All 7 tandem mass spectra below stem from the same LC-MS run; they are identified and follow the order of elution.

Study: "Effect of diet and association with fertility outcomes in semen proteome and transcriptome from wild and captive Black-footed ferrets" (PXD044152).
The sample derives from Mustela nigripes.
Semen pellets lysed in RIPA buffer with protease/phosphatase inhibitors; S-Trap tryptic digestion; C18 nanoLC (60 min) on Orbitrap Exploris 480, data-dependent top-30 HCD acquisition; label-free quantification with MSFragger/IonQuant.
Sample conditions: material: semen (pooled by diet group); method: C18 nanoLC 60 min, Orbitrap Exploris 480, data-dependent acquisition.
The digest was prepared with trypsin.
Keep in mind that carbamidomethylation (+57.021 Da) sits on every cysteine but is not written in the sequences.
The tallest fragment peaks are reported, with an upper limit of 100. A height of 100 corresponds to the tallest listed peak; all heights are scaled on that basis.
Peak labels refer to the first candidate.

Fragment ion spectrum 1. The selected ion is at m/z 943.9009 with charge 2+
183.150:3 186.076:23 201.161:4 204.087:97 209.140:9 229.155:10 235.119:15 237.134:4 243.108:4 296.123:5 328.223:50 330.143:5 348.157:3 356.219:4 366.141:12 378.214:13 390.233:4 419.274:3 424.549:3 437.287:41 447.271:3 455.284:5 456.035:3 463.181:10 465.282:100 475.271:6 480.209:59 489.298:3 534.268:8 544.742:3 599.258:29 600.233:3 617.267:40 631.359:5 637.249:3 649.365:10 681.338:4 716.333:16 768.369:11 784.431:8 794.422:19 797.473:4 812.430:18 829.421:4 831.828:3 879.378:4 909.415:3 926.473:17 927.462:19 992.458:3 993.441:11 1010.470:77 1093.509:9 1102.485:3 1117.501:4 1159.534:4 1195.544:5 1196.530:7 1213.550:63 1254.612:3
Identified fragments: y4 = 534.268; y5 = 681.338; y6 = 768.369; b2 = 243.108; b3 = 330.143; b5 = 637.249; b7 = 879.378; ox HexNAc-H2O = 186.076; ox HexNAc = 204.087; ox HexHexNAc = 366.141; Y0 = 1010.470; Y1 = 1213.550
Proposed sequence: NQSFCNKL, glycosylated (about 876 Da of glycan, composition uncertain), good, 90%

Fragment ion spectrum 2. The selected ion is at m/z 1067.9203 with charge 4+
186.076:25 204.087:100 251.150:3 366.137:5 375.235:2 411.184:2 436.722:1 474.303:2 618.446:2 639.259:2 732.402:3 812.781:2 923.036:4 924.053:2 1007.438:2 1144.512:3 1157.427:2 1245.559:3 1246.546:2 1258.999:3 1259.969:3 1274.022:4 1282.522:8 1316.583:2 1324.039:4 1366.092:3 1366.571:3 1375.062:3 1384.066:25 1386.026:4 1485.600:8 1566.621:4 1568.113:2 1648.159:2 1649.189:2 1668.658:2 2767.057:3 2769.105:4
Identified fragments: y3 = 375.235; y4 = 474.303; y6 = 732.402; y8 = 1007.438; y9 = 1144.512; y10 = 1245.559; y11 = 1316.583; y19++ = 1157.427; b2 = 251.150; b3 = 411.184; ox HexNAc-H2O = 186.076; ox HexNAc = 204.087; ox HexHexNAc = 366.137; Y1+++ = 923.036; Y0++ = 1282.522; Y1++ = 1384.066; Y2++ = 1485.600; Y3++ = 1566.621; Y1 = 2767.057
Proposed sequence: LHCDSECMTN[Glycan:HexNAc6Hex3]ATHCDEEVSIR, good, 90%

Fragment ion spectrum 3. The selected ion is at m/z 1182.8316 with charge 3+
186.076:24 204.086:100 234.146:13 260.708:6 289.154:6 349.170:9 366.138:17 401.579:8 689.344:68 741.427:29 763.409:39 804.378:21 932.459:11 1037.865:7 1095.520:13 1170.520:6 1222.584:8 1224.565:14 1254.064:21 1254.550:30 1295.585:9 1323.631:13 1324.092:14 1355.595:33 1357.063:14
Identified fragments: y2 = 234.146; y3 = 349.170; y7 = 689.344; y8 = 804.378; y9 = 932.459; y10 = 1095.520; y11 = 1224.565; y12 = 1323.631; ox HexNAc-H2O = 186.076; ox HexNAc = 204.086; ox HexHexNAc = 366.138; Y0++ = 1254.064; Y1++ = 1355.595
Proposed sequence: VAYSNDSM[Oxidation]NWVEYKDPGSVDSK carrying about 1038 Da of N-glycan of unsettled composition, taking the precursor as the M+1 isotope peak, good, 90%

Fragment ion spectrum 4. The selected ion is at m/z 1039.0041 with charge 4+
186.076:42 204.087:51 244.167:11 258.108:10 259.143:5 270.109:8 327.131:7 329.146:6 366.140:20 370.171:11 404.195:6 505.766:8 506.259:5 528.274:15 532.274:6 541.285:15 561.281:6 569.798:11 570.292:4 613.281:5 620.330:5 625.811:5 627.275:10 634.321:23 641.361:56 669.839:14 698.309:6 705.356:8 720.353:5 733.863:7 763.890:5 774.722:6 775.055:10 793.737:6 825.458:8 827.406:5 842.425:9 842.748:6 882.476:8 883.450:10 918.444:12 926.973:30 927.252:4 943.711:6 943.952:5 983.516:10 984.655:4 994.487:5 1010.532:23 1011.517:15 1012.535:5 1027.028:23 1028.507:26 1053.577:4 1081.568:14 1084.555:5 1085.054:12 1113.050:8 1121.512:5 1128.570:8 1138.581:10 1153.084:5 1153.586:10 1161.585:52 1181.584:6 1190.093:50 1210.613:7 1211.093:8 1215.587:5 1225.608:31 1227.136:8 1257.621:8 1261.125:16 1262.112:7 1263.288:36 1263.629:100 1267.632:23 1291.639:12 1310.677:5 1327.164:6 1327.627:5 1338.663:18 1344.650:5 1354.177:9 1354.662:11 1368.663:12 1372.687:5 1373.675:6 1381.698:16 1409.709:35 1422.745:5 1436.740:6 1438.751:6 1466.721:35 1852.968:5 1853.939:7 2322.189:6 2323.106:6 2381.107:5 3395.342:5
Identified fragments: y2 = 244.167; y3 = 404.195; y8 = 918.444; y13 = 1368.663; y16++ = 883.450; y17 = 1852.968; y17++ = 926.973; y18++ = 983.516; y19++ = 1027.028; y20++ = 1084.555; y21++ = 1113.050; y22 = 2322.189; y22++ = 1161.585; y22+++ = 774.722; y23++ = 1190.093; y23+++ = 793.737; y24++ = 1225.608; y25++ = 1261.125; y27++ = 1354.177; b4 = 528.274; b5 = 641.361; b7 = 825.458; b8 = 882.476; b9 = 1010.532; b9++ = 505.766; b10 = 1081.568; b10++ = 541.285; b11 = 1138.581; b11++ = 569.798; b12 = 1267.632; b12++ = 634.321; b13 = 1338.663; b13++ = 669.839; b14 = 1409.709; b14++ = 705.356; b15 = 1466.721; b15++ = 733.863; b24++ = 1210.613; y22-NH3++ = 1153.084; y23-NH3++ = 1181.584; b10-H2O++ = 532.274; b11-NH3++ = 561.281; b12-NH3++ = 625.811; a10 = 1053.577; a13 = 1310.677; ox HexNAc-H2O = 186.076; ox HexNAc = 204.087; ox HexHexNAc = 366.140; Y0+++ = 1263.288; AGE internal = 258.108; PGD internal = 270.109; GPGD internal = 327.131; AGEA internal = 329.146; PSGQ internal = 370.171; y22+++ 13C = 775.055; y20++ 13C = 1085.054; y22-NH3++ 13C = 1153.586; Y0+++ 13C = 1263.629
Proposed sequence: IREELPSGQAGEAAGPGDSISLQRPPAGQPTSTQCPK and O-linked sugar of composition HexNAc1Hex1 (+365.132 Da), position not fixed by the fragments, good, 90%

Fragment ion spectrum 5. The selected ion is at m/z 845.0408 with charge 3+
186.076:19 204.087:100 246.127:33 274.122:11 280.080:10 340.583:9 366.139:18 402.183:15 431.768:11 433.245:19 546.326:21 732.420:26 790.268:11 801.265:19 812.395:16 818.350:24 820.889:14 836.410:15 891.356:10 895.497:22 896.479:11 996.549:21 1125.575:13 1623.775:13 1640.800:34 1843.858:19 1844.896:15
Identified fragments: y4 = 433.245; y5 = 546.326; y7 = 732.420; y8 = 895.497; y9 = 996.549; y10 = 1125.575; b2 = 274.122; b3 = 402.183; b7-H2O = 891.356; a2 = 246.127; ox HexNAc-H2O = 186.076; ox HexNAc = 204.087; ox HexHexNAc = 366.139; Y0++ = 820.889; Y0 = 1640.800; Y1 = 1843.858
Proposed sequence: CLQN[Glycan:HexNAc2Hex3]ETYSVLSQAK, good, 90%

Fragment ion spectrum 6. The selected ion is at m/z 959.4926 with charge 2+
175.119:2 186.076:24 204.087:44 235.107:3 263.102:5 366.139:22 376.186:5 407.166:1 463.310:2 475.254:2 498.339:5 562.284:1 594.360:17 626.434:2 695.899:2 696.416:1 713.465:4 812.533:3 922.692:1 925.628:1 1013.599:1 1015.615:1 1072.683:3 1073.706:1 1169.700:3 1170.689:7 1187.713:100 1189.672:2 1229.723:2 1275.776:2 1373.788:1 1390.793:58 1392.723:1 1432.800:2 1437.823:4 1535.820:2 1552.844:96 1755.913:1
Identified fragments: y1 = 175.119; y4 = 498.339; y5 = 626.434; y6 = 713.465; y7 = 812.533; y8++ = 463.310; y9 = 1072.683; b2 = 263.102; b3 = 376.186; b4 = 475.254; b5 = 562.284; b9 = 1013.599; a2 = 235.107; ox HexNAc-H2O = 186.076; ox HexNAc = 204.087; ox HexHexNAc = 366.139; Y0++ = 594.360; Y1++ = 695.899; Y0 = 1187.713; Y1 = 1390.793
Proposed sequence: DFIVS[Glycan:O-HexNAc2Hex2]KPILR, good, 90%

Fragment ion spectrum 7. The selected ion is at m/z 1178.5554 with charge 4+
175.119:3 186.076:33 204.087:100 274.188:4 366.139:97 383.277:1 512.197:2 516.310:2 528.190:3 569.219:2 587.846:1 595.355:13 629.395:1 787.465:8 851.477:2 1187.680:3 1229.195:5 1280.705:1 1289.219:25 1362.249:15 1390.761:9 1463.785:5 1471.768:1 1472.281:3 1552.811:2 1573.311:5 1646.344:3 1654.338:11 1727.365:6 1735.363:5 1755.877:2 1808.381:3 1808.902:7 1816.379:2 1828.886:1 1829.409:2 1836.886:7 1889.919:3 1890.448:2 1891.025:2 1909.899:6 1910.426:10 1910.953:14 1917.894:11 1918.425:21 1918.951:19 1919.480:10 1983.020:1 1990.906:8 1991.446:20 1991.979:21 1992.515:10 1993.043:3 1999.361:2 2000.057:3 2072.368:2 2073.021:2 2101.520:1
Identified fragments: y1 = 175.119; y2 = 274.188; y4 = 516.310; y5 = 629.395; y7 = 787.465; b3 = 383.277; b5 = 595.355; b7 = 851.477; b10++ = 587.846; ox HexNAc-H2O = 186.076; ox HexNAc = 204.087; ox HexHexNAc = 366.139; ox HexHexNAcFuc = 512.197; ox Hex2HexNAc = 528.190; Y0++ = 1187.680; Y1++ = 1289.219; Y1+Fuc++ = 1362.249; Y2++ = 1390.761; Y2+Fuc++ = 1463.785; Y3++ = 1471.768; Y4++ = 1552.811; Y3++ 13C = 1472.281
Proposed sequence: LLRPDQQPIILAN[Glycan:HexNAc6Hex6Fuc1]DSAILEVR, good, 90%